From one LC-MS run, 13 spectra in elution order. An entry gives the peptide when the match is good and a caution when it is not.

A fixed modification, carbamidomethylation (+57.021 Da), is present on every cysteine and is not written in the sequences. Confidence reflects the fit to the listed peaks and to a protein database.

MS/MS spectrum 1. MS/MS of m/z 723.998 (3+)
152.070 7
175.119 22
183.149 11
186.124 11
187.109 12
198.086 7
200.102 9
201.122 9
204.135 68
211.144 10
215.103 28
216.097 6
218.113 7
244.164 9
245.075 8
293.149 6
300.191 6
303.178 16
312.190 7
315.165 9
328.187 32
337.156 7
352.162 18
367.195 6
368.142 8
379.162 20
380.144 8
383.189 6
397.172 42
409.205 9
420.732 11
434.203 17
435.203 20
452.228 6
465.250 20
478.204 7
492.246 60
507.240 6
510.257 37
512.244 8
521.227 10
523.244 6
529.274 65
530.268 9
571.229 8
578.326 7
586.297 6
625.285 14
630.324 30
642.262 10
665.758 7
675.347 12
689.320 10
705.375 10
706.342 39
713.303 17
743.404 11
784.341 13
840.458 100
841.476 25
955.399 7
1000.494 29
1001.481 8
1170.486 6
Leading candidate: AQHSM(ox)AAAGGGSQCPLTPEQR [firm]
Ion assignments:
152.070 7 none
175.119 22 y1+
183.149 11 none
186.124 11 none
187.109 12 none
198.086 7 none
200.102 9 b2+
201.122 9 none
204.135 68 none
211.144 10 none
215.103 28 none
216.097 6 none
218.113 7 none
244.164 9 none
245.075 8 none
293.149 6 none
300.191 6 none
303.178 16 y2+
312.190 7 internal PLT
315.165 9 none
328.187 32 none
337.156 7 b3+
352.162 18 none
367.195 6 none
368.142 8 none
379.162 20 none
380.144 8 none
383.189 6 none
397.172 42 none
409.205 9 none
420.732 11 y7++
434.203 17 none
435.203 20 none
452.228 6 none
465.250 20 none
478.204 7 b11++
492.246 60 none
507.240 6 none
510.257 37 none
512.244 8 y4-NH3+
521.227 10 none
523.244 6 none
529.274 65 y4+
530.268 9 none
571.229 8 b5+
578.326 7 none
586.297 6 none
625.285 14 none
630.324 30 y5+
642.262 10 b6+
665.758 7 b14++
675.347 12 none
689.320 10 none
705.375 10 none
706.342 39 none
713.303 17 b7+
743.404 11 y6+
784.341 13 b8+
840.458 100 y7+
841.476 25 none
955.399 7 b11+
1000.494 29 y8+
1001.481 8 none
1170.486 6 b13+

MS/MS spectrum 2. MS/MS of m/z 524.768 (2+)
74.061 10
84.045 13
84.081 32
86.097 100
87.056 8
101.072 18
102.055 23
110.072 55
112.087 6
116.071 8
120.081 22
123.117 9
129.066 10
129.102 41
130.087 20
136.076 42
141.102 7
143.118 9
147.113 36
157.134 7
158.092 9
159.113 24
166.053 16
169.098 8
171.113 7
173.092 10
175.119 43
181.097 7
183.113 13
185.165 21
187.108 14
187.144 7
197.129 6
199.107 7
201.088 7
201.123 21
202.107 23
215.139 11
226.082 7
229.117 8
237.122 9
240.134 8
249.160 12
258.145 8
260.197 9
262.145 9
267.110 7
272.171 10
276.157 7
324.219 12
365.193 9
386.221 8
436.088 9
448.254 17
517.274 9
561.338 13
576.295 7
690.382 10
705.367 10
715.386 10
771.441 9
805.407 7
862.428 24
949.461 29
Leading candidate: VSGDELSVSR [firm]
Ion assignments:
74.061 10 none
84.045 13 imm E-H2O
84.081 32 none
86.097 100 imm L/I
87.056 8 none
101.072 18 none
102.055 23 imm E
110.072 55 none
112.087 6 imm R-NH3
116.071 8 none
120.081 22 none
123.117 9 none
129.066 10 none
129.102 41 none
130.087 20 none
136.076 42 none
141.102 7 none
143.118 9 none
147.113 36 none
157.134 7 none
158.092 9 y1-NH3+
159.113 24 a2+
166.053 16 none
169.098 8 b2-H2O+
171.113 7 none
173.092 10 none
175.119 43 y1+
181.097 7 none
183.113 13 none
185.165 21 none
187.108 14 b2+
187.144 7 none
197.129 6 none
199.107 7 none
201.088 7 none
201.123 21 none
202.107 23 none
215.139 11 none
226.082 7 none
229.117 8 none
237.122 9 none
240.134 8 none
249.160 12 none
258.145 8 none
260.197 9 none
262.145 9 none
267.110 7 none
272.171 10 none
276.157 7 none
324.219 12 none
365.193 9 none
386.221 8 none
436.088 9 none
448.254 17 y4+
517.274 9 none
561.338 13 y5+
576.295 7 none
690.382 10 y6+
705.367 10 none
715.386 10 none
771.441 9 none
805.407 7 y7+
862.428 24 y8+
949.461 29 y9+

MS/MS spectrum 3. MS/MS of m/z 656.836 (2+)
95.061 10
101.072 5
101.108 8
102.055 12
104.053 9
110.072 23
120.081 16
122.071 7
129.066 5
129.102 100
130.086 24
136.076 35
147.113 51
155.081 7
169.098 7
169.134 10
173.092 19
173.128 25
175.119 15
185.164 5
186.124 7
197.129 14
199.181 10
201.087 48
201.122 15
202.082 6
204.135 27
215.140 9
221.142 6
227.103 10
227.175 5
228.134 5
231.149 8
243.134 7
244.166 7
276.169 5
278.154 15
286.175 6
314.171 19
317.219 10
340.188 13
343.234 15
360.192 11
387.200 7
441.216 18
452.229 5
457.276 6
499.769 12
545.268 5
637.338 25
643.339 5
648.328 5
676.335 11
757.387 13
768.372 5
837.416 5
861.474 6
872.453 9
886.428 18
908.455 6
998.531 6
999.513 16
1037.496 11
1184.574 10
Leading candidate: KFEAAEPVYMK [firm]
Ion assignments:
95.061 10 none
101.072 5 none
101.108 8 a1+
102.055 12 imm E
104.053 9 imm M
110.072 23 none
120.081 16 imm F
122.071 7 none
129.066 5 none
129.102 100 y1-H2O+
130.086 24 y1-NH3+
136.076 35 imm Y
147.113 51 y1+
155.081 7 none
169.098 7 none
169.134 10 none
173.092 19 none
173.128 25 none
175.119 15 none
185.164 5 none
186.124 7 none
197.129 14 none
199.181 10 none
201.087 48 none
201.122 15 none
202.082 6 none
204.135 27 none
215.140 9 none
221.142 6 none
227.103 10 none
227.175 5 none
228.134 5 none
231.149 8 none
243.134 7 none
244.166 7 none
276.169 5 b2+
278.154 15 y2+
286.175 6 none
314.171 19 none
317.219 10 none
340.188 13 none
343.234 15 none
360.192 11 internal PVY
387.200 7 b7++
441.216 18 y3+
452.229 5 none
457.276 6 none
499.769 12 none
545.268 5 none
637.338 25 y5+
643.339 5 none
648.328 5 prec-NH3++
676.335 11 b6+
757.387 13 none
768.372 5 none
837.416 5 y7+
861.474 6 none
872.453 9 b8+
886.428 18 none
908.455 6 y8+
998.531 6 none
999.513 16 none
1037.496 11 y9+
1184.574 10 y10+

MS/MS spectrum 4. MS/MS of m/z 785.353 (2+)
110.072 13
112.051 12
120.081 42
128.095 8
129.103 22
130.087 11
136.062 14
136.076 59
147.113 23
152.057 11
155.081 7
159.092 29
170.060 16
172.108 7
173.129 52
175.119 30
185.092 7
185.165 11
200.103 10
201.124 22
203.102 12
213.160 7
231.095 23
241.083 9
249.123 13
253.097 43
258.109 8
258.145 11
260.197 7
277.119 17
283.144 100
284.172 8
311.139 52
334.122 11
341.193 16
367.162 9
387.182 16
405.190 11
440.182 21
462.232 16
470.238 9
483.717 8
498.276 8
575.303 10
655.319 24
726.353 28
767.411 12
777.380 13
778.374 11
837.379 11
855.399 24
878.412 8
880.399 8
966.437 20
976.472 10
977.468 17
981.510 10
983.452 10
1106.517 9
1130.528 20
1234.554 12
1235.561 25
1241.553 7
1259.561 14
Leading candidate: YFEFQEAGQEGHK [firm]
Ion assignments:
110.072 13 imm H
112.051 12 none
120.081 42 imm F
128.095 8 none
129.103 22 y1-H2O+
130.087 11 y1-NH3+
136.062 14 none
136.076 59 imm Y
147.113 23 y1+
152.057 11 none
155.081 7 none
159.092 29 none
170.060 16 none
172.108 7 none
173.129 52 none
175.119 30 none
185.092 7 none
185.165 11 none
200.103 10 none
201.124 22 none
203.102 12 none
213.160 7 none
231.095 23 none
241.083 9 none
249.123 13 internal FE-CO
253.097 43 none
258.109 8 internal QE
258.145 11 none
260.197 7 none
277.119 17 internal FE
283.144 100 a2+
284.172 8 y2+
311.139 52 b2+
334.122 11 none
341.193 16 y3+
367.162 9 none
387.182 16 none
405.190 11 none
440.182 21 b3+
462.232 16 none
470.238 9 y4+
483.717 8 y9-NH3++
498.276 8 none
575.303 10 none
655.319 24 y6+
726.353 28 y7+
767.411 12 none
777.380 13 none
778.374 11 none
837.379 11 y8-H2O+
855.399 24 y8+
878.412 8 none
880.399 8 none
966.437 20 y9-NH3+
976.472 10 none
977.468 17 none
981.510 10 none
983.452 10 y9+
1106.517 9 none
1130.528 20 y10+
1234.554 12 none
1235.561 25 none
1241.553 7 y11-H2O+
1259.561 14 y11+

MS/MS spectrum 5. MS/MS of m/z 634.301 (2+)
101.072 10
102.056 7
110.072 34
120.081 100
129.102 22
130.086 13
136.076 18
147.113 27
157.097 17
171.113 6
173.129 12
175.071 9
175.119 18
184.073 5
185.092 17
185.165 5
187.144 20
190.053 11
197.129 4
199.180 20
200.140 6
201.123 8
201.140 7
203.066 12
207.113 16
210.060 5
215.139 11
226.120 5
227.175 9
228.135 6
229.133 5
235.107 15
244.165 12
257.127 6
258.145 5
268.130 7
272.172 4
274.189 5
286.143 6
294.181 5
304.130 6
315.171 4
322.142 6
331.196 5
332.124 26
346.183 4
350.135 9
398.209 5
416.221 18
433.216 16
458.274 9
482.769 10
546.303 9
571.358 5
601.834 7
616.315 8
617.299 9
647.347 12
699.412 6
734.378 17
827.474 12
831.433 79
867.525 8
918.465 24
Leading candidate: DSFSPSTLSNGR [firm]
Ion assignments:
101.072 10 none
102.056 7 none
110.072 34 none
120.081 100 imm F
129.102 22 none
130.086 13 none
136.076 18 none
147.113 27 none
157.097 17 internal SP-CO
171.113 6 none
173.129 12 internal LS-CO
175.071 9 a2+
175.119 18 y1+
184.073 5 none
185.092 17 internal SP
185.165 5 none
187.144 20 internal TL-CO
190.053 11 none
197.129 4 internal TL-H2O
199.180 20 none
200.140 6 none
201.123 8 internal LS
201.140 7 none
203.066 12 b2+
207.113 16 internal SF-CO
210.060 5 none
215.139 11 internal TL
226.120 5 none
227.175 9 none
228.135 6 none
229.133 5 none
235.107 15 internal SF
244.165 12 none
257.127 6 none
258.145 5 none
268.130 7 none
272.172 4 none
274.189 5 none
286.143 6 none
294.181 5 none
304.130 6 none
315.171 4 y6-H2O++
322.142 6 a3+
331.196 5 none
332.124 26 b3-H2O+
346.183 4 y3+
350.135 9 b3+
398.209 5 none
416.221 18 y8++
433.216 16 y4+
458.274 9 none
482.769 10 none
546.303 9 y5+
571.358 5 none
601.834 7 none
616.315 8 none
617.299 9 none
647.347 12 y6+
699.412 6 none
734.378 17 y7+
827.474 12 none
831.433 79 y8+
867.525 8 none
918.465 24 y9+

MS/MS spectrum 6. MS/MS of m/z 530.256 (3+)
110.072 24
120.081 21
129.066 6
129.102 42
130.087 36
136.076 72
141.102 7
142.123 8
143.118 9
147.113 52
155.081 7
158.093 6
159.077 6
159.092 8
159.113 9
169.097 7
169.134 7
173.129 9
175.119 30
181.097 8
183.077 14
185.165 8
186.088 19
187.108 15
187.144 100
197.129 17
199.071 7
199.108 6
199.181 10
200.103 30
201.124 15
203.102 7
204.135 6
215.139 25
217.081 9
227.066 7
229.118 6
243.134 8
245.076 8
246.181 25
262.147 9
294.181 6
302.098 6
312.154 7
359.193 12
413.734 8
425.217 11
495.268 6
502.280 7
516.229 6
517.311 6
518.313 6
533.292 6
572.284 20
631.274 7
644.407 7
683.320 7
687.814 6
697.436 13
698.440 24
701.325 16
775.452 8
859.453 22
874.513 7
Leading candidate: TILTESHEAMDDVK [good]
Ion assignments:
110.072 24 imm H
120.081 21 none
129.066 6 none
129.102 42 y1-H2O+
130.087 36 y1-NH3+
136.076 72 none
141.102 7 none
142.123 8 none
143.118 9 none
147.113 52 y1+
155.081 7 none
158.093 6 none
159.077 6 none
159.092 8 none
159.113 9 none
169.097 7 none
169.134 7 none
173.129 9 none
175.119 30 none
181.097 8 none
183.077 14 none
185.165 8 none
186.088 19 none
187.108 15 none
187.144 100 a2+
197.129 17 b2-H2O+
199.071 7 none
199.108 6 none
199.181 10 none
200.103 30 none
201.124 15 none
203.102 7 none
204.135 6 none
215.139 25 b2+
217.081 9 none
227.066 7 none
229.118 6 none
243.134 8 none
245.076 8 none
246.181 25 y2+
262.147 9 none
294.181 6 none
302.098 6 none
312.154 7 none
359.193 12 none
413.734 8 none
425.217 11 none
495.268 6 none
502.280 7 none
516.229 6 y9++
517.311 6 none
518.313 6 none
533.292 6 none
572.284 20 none
631.274 7 y11++
644.407 7 none
683.320 7 none
687.814 6 y12++
697.436 13 none
698.440 24 none
701.325 16 none
775.452 8 none
859.453 22 none
874.513 7 none

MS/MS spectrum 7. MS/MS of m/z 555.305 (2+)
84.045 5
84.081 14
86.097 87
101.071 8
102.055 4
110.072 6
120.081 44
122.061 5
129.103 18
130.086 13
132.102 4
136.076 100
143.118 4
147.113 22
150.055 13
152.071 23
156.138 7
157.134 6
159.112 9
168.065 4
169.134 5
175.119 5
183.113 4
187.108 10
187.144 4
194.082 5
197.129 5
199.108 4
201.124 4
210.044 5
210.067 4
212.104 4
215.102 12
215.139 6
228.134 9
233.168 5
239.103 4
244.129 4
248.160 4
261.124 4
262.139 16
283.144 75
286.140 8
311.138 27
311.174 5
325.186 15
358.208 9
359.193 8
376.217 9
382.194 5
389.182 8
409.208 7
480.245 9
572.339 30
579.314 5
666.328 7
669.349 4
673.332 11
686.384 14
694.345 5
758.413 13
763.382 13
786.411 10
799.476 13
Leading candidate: YFINPVQTK [firm]
Ion assignments:
84.045 5 imm Q-NH3
84.081 14 imm K-NH3
86.097 87 imm L/I
101.071 8 imm Q
102.055 4 none
110.072 6 none
120.081 44 imm F
122.061 5 none
129.103 18 y1-H2O+
130.086 13 y1-NH3+
132.102 4 none
136.076 100 imm Y
143.118 4 none
147.113 22 y1+
150.055 13 none
152.071 23 none
156.138 7 none
157.134 6 none
159.112 9 none
168.065 4 none
169.134 5 internal PV-CO
175.119 5 none
183.113 4 none
187.108 10 none
187.144 4 none
194.082 5 none
197.129 5 internal PV
199.108 4 none
201.124 4 none
210.044 5 none
210.067 4 none
212.104 4 internal NP
215.102 12 none
215.139 6 none
228.134 9 internal IN
233.168 5 none
239.103 4 none
244.129 4 none
248.160 4 y2+
261.124 4 none
262.139 16 none
283.144 75 a2+
286.140 8 none
311.138 27 b2+
311.174 5 none
325.186 15 internal INP
358.208 9 y3-H2O+
359.193 8 y3-NH3+
376.217 9 y3+
382.194 5 none
389.182 8 none
409.208 7 none
480.245 9 none
572.339 30 y5+
579.314 5 none
666.328 7 none
669.349 4 y6-NH3+
673.332 11 none
686.384 14 y6+
694.345 5 none
758.413 13 none
763.382 13 none
786.411 10 none
799.476 13 y7+

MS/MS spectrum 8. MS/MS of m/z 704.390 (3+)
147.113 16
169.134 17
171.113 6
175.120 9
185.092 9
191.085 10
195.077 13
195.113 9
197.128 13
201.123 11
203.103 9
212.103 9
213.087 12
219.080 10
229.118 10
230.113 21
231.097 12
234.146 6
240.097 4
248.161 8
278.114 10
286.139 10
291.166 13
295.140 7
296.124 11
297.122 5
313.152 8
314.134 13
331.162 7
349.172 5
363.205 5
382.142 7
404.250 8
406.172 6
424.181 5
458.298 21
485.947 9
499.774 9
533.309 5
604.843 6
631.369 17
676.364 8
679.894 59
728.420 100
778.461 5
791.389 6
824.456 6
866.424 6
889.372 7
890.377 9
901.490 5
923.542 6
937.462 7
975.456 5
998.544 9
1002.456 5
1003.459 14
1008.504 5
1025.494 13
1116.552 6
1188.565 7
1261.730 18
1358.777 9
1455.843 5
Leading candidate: ETTQPVPPPAAVVTHQPITK [good]
Ion assignments:
147.113 16 y1+
169.134 17 internal PV-CO
171.113 6 internal AV
175.120 9 none
185.092 9 none
191.085 10 none
195.077 13 none
195.113 9 internal PP
197.128 13 internal PV
201.123 11 internal VT
203.103 9 a2+
212.103 9 internal TQ-H2O
213.087 12 b2-H2O+
219.080 10 none
229.118 10 none
230.113 21 internal TQ
231.097 12 b2+
234.146 6 none
240.097 4 none
248.161 8 y2+
278.114 10 none
286.139 10 none
291.166 13 none
295.140 7 none
296.124 11 none
297.122 5 none
313.152 8 internal TTQ-H2O
314.134 13 b3-H2O+
331.162 7 internal TTQ
349.172 5 none
363.205 5 internal PPPA
382.142 7 none
404.250 8 none
406.172 6 none
424.181 5 none
458.298 21 y4+
485.947 9 none
499.774 9 none
533.309 5 internal PPPAAV
604.843 6 none
631.369 17 y12++
676.364 8 none
679.894 59 y13++
728.420 100 y14++
778.461 5 none
791.389 6 none
824.456 6 y7+
866.424 6 none
889.372 7 none
890.377 9 none
901.490 5 none
923.542 6 none
937.462 7 none
975.456 5 none
998.544 9 none
1002.456 5 none
1003.459 14 none
1008.504 5 none
1025.494 13 none
1116.552 6 none
1188.565 7 none
1261.730 18 y12+
1358.777 9 y13+
1455.843 5 y14+

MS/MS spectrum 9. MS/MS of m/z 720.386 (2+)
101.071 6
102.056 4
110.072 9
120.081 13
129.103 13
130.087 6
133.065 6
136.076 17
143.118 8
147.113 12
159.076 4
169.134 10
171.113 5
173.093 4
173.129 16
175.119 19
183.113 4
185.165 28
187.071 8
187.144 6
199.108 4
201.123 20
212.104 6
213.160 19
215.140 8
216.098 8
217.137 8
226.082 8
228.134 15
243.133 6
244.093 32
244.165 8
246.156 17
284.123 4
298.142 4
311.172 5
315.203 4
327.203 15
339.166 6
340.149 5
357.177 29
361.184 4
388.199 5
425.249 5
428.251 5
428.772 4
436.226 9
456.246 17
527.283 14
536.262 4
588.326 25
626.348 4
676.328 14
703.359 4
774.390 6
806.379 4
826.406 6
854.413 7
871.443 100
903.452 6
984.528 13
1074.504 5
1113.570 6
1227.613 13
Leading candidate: VLNELPADYHLR [firm]
Ion assignments:
101.071 6 none
102.056 4 imm E
110.072 9 imm H
120.081 13 none
129.103 13 none
130.087 6 none
133.065 6 none
136.076 17 imm Y
143.118 8 none
147.113 12 none
159.076 4 internal AD-CO
169.134 10 none
171.113 5 none
173.093 4 none
173.129 16 none
175.119 19 y1+
183.113 4 none
185.165 28 a2+
187.071 8 internal AD
187.144 6 none
199.108 4 none
201.123 20 none
212.104 6 none
213.160 19 b2+
215.140 8 internal EL-CO
216.098 8 internal NE-CO
217.137 8 none
226.082 8 internal NE-H2O
228.134 15 internal LN
243.133 6 internal EL
244.093 32 internal NE
244.165 8 none
246.156 17 none
284.123 4 internal PAD
298.142 4 none
311.172 5 none
315.203 4 none
327.203 15 b3+
339.166 6 internal LNE-H2O
340.149 5 none
357.177 29 internal LNE
361.184 4 none
388.199 5 none
425.249 5 none
428.251 5 a4+
428.772 4 none
436.226 9 y7++
456.246 17 b4+
527.283 14 none
536.262 4 none
588.326 25 y4+
626.348 4 none
676.328 14 none
703.359 4 y5+
774.390 6 y6+
806.379 4 none
826.406 6 none
854.413 7 y7-NH3+
871.443 100 y7+
903.452 6 none
984.528 13 y8+
1074.504 5 none
1113.570 6 y9+
1227.613 13 y10+

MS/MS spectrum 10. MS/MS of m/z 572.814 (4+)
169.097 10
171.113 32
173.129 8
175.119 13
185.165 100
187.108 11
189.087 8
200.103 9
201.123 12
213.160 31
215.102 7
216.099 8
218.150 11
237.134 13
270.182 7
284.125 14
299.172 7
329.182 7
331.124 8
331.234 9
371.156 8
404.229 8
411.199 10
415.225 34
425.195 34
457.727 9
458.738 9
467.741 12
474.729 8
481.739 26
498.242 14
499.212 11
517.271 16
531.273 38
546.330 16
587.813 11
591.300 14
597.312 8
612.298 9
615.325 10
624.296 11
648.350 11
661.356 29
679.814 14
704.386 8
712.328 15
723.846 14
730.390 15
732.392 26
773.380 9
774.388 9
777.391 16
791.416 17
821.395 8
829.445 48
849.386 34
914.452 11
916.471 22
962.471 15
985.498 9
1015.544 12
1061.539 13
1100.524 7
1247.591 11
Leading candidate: LVSTDTAHVHIVVSPADSQLAK [firm]
Ion assignments:
169.097 10 internal PA
171.113 32 none
173.129 8 none
175.119 13 none
185.165 100 a2+
187.108 11 internal VS
189.087 8 internal ST
200.103 9 none
201.123 12 y2-NH3+
213.160 31 b2+
215.102 7 none
216.099 8 internal SQ
218.150 11 y2+
237.134 13 internal HV
270.182 7 none
284.125 14 internal PAD
299.172 7 none
329.182 7 internal SQL
331.124 8 internal DSQ
331.234 9 y3+
371.156 8 internal SPAD
404.229 8 none
411.199 10 none
415.225 34 y8++
425.195 34 none
457.727 9 none
458.738 9 y9++
467.741 12 none
474.729 8 none
481.739 26 none
498.242 14 none
499.212 11 internal PADSQ
517.271 16 none
531.273 38 b10++
546.330 16 y5+
587.813 11 b11++
591.300 14 none
597.312 8 none
612.298 9 internal PADSQL
615.325 10 none
624.296 11 none
648.350 11 none
661.356 29 y6+
679.814 14 none
704.386 8 none
712.328 15 none
723.846 14 none
730.390 15 b14++
732.392 26 y7+
773.380 9 none
774.388 9 none
777.391 16 none
791.416 17 none
821.395 8 none
829.445 48 y8+
849.386 34 none
914.452 11 none
916.471 22 y9+
962.471 15 none
985.498 9 none
1015.544 12 y10+
1061.539 13 b10+
1100.524 7 none
1247.591 11 none
Apparently also in the isolation window: AVVAQFDAHEMITQR, 3+, precursor 572.62. Ions: 171.113: b2+, 175.119: y1+, 270.182: b3+, 648.350: y5+, 777.391: y6+, 914.452: y7+, 1100.524: y9+, 1247.591: y10+

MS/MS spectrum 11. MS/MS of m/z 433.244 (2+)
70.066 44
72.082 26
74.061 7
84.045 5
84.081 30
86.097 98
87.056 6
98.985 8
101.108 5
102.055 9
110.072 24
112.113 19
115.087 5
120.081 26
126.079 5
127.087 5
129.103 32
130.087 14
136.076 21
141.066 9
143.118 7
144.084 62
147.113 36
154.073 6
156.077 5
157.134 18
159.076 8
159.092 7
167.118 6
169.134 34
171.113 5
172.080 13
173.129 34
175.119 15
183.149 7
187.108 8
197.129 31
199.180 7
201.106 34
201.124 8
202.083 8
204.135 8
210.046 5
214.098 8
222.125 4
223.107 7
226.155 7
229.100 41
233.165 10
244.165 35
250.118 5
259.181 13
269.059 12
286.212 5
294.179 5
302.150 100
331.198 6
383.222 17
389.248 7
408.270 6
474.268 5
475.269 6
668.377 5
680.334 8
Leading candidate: unassigned

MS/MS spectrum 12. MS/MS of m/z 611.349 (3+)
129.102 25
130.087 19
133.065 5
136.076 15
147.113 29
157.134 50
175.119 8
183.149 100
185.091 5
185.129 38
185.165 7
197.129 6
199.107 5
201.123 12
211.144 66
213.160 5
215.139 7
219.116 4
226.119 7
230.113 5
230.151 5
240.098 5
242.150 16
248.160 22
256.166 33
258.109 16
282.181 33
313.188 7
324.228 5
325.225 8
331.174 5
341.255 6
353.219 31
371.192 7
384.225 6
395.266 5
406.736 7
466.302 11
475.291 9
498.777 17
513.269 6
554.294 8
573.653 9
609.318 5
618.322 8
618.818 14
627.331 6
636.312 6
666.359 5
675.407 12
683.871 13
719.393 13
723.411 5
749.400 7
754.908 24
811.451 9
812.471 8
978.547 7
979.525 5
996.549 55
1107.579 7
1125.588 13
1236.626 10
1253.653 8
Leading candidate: IPLAAIQEPSHSINLTK [firm]
Ion assignments:
129.102 25 y1-H2O+
130.087 19 y1-NH3+
133.065 5 none
136.076 15 none
147.113 29 y1+
157.134 50 internal LA-CO
175.119 8 none
183.149 100 a2+
185.091 5 internal PS
185.129 38 internal LA
185.165 7 none
197.129 6 internal LT-H2O
199.107 5 none
201.123 12 internal SI
211.144 66 b2+
213.160 5 none
215.139 7 internal LT
219.116 4 none
226.119 7 none
230.113 5 internal QE-CO
230.151 5 y2-H2O+
240.098 5 internal QE-H2O
242.150 16 internal IQ
248.160 22 y2+
256.166 33 internal LAA
258.109 16 internal QE
282.181 33 internal PLA
313.188 7 internal AIQ
324.228 5 b3+
325.225 8 none
331.174 5 none
341.255 6 none
353.219 31 internal PLAA
371.192 7 internal IQE
384.225 6 internal AAIQ
395.266 5 b4+
406.736 7 y7++
466.302 11 b5+
475.291 9 y4+
498.777 17 y9++
513.269 6 none
554.294 8 y10-H2O++
573.653 9 y16+++
609.318 5 none
618.322 8 y11-H2O++
618.818 14 y11-NH3++
627.331 6 y11++
636.312 6 internal PSHSIN
666.359 5 none
675.407 12 y6+
683.871 13 y12++
719.393 13 y13++
723.411 5 none
749.400 7 none
754.908 24 y14++
811.451 9 y15++
812.471 8 y7+
978.547 7 y9-H2O+
979.525 5 y9-NH3+
996.549 55 y9+
1107.579 7 y10-H2O+
1125.588 13 y10+
1236.626 10 y11-NH3+
1253.653 8 y11+

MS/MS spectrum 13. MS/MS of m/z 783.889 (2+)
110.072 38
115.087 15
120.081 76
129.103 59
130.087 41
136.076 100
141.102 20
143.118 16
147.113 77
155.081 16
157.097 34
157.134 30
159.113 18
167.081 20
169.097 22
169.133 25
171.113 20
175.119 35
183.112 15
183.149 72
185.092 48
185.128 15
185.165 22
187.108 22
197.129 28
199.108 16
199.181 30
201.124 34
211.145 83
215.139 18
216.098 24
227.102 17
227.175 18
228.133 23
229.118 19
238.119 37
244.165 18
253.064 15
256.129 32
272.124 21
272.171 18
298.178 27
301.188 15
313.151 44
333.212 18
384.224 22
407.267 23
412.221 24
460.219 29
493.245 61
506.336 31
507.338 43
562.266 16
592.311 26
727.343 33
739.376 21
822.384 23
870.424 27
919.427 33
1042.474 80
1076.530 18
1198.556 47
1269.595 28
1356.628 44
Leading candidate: LPSAGVGDMFVCSVK [firm]
Ion assignments:
110.072 38 none
115.087 15 none
120.081 76 imm F
129.103 59 y1-H2O+
130.087 41 y1-NH3+
136.076 100 none
141.102 20 none
143.118 16 none
147.113 77 y1+
155.081 16 none
157.097 34 none
157.134 30 none
159.113 18 none
167.081 20 none
169.097 22 none
169.133 25 none
171.113 20 none
175.119 35 none
183.112 15 none
183.149 72 a2+
185.092 48 none
185.128 15 none
185.165 22 none
187.108 22 none
197.129 28 none
199.108 16 none
199.181 30 none
201.124 34 none
211.145 83 b2+
215.139 18 none
216.098 24 internal SAG
227.102 17 none
227.175 18 none
228.133 23 internal AGV
229.118 19 none
238.119 37 internal PSA-H2O
244.165 18 none
253.064 15 none
256.129 32 internal PSA
272.124 21 internal VGD
272.171 18 none
298.178 27 b3+
301.188 15 none
313.151 44 internal PSAG
333.212 18 y3+
384.224 22 none
407.267 23 none
412.221 24 internal PSAGV
460.219 29 none
493.245 61 y4+
506.336 31 none
507.338 43 none
562.266 16 y10-H2O++
592.311 26 y5+
727.343 33 y14++
739.376 21 y6+
822.384 23 none
870.424 27 y7+
919.427 33 none
1042.474 80 y9+
1076.530 18 none
1198.556 47 y11+
1269.595 28 y12+
1356.628 44 y13+

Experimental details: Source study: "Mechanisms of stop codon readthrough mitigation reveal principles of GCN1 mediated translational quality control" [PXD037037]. Species in the dataset: Caenorhabditis elegans and Homo sapiens. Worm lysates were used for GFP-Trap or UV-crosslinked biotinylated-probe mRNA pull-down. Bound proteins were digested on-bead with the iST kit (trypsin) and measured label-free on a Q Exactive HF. Protein digestion was performed with trypsin. MS2 spectra: HCD, acquired on Q Exactive HF.